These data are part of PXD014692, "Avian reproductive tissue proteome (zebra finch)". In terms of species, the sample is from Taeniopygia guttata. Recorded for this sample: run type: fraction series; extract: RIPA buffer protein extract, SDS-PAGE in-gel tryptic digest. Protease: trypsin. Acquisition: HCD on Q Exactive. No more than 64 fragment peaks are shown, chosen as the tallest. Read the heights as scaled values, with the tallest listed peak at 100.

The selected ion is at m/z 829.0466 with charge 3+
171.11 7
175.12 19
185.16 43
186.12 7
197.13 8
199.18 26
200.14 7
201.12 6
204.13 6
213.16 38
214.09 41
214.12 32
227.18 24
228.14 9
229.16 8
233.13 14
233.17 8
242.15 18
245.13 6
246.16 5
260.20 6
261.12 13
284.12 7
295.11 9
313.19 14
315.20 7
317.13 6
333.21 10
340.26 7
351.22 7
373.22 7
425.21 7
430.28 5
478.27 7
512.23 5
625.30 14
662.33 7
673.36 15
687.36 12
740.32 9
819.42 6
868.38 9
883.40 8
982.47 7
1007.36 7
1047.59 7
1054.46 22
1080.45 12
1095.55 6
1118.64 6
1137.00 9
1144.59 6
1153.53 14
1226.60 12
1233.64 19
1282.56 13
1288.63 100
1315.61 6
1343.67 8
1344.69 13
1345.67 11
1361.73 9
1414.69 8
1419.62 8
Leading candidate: VLIFDDSFEHEVWQDAESYR, 0.99
Formula: C113H157N27O37 | Calculated monoisotopic mass: 2484.1234 Da | Precursor mass error: -2.2 ppm | Bonds covered: 11 of 19 | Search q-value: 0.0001 | Taxon: Taeniopygia guttata | Neutral mass: 2484.118 Da | Residues whose order the peaks leave open: V1-L2, F4-E9, A16-E17, S18-Y19
Assigned peaks:
171.11 7 ?
175.12 19 y(1)
185.16 43 a(2)
186.12 7 ?
197.13 8 ?
199.18 26 ?
200.14 7 ?
201.12 6 ?
204.13 6 ?
213.16 38 b(2)
214.09 41 ?
214.12 32 ?
227.18 24 ?
228.14 9 ?
229.16 8 ?
233.13 14 ?
233.17 8 ?
242.15 18 ?
245.13 6 ?
246.16 5 ?
260.20 6 ?
261.12 13 ?
284.12 7 ?
295.11 9 ?
313.19 14 ?
315.20 7 ?
317.13 6 ?
333.21 10 ?
340.26 7 ?
351.22 7 ?
373.22 7 ?
425.21 7 y(3)
430.28 5 ?
478.27 7 ?
512.23 5 ?
625.30 14 y(5)
662.33 7 ?
673.36 15 ?
687.36 12 ?
740.32 9 y(6)
819.42 6 ?
868.38 9 y(7)
883.40 8 ?
982.47 7 ?
1007.36 7 ?
1047.59 7 ?
1054.46 22 y(8)
1080.45 12 y(17)^2+
1095.55 6 ?
1118.64 6 ?
1137.00 9 y(18)^2+
1144.59 6 ?
1153.53 14 y(9)
1226.60 12 ?
1233.64 19 ?
1282.56 13 y(10)
1288.63 100 ?
1315.61 6 ?
1343.67 8 ?
1344.69 13 ?
1345.67 11 ?
1361.73 9 ?
1414.69 8 ?
1419.62 8 y(11)